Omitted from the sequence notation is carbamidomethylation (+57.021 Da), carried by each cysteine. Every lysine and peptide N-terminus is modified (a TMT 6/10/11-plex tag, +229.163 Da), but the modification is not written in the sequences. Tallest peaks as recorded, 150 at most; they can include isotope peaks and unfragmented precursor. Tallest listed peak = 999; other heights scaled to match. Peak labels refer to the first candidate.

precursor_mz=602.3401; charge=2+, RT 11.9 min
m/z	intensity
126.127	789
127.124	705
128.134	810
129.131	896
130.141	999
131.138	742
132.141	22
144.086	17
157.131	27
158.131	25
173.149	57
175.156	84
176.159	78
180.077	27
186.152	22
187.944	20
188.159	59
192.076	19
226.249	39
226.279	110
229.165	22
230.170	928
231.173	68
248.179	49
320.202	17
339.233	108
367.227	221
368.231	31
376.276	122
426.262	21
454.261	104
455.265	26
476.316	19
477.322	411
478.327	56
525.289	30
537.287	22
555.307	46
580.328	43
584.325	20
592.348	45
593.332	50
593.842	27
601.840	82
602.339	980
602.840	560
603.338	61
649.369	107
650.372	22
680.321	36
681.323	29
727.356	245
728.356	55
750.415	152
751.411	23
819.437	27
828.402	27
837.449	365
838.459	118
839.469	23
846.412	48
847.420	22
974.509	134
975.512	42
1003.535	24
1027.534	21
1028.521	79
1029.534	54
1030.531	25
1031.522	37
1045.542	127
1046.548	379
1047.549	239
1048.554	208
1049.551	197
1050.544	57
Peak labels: 126.127: reporter ion, 127.124: reporter ion, 128.134: reporter ion, 129.131: reporter ion, 130.141: reporter ion, 131.138: reporter ion, 132.141: reporter ion+i, 230.170: intact tag, 231.173: intact tag+i, 339.233: a1, 367.227: b1, 368.231: b1+i, 376.276: y1, 426.262: a2, 454.261: b2, 455.265: b2+i, 477.322: y2, 478.327: y2+i, 555.307: b3, 592.348: y3, 593.332: precursor-H2O(2+), 602.339: precursor(2+), 602.840: precursor(2+)+i, 603.338: precursor(2+)+2i, 649.369: y4, 650.372: y4+i, 727.356: b5, 728.356: b5+i, 750.415: y5, 751.411: y5+i, 819.437: y6-H2O, 828.402: b6, 837.449: y6, 838.459: y6+i, 839.469: y6+2i
Top candidate: HSTGDTK 99%
Intensity explained: 79% | Protein match: Glutaminase kidney isoform, mitochondrial (GLS, O94925) | Protein positions: 273-279 | Residues whose order the peaks leave open: none

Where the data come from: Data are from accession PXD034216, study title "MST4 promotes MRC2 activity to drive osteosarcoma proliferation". In terms of species, the sample is from Homo sapiens. Conditions of this sample: strain: SaOS-2; material: osteosarcoma cells; tmt mix: MST4 overexpression and empty vector control, three replicates each. Proteins were subjected to digestion with trypsin. The measurements used Orbitrap Fusion as the mass spectrometer and HCD for fragmentation.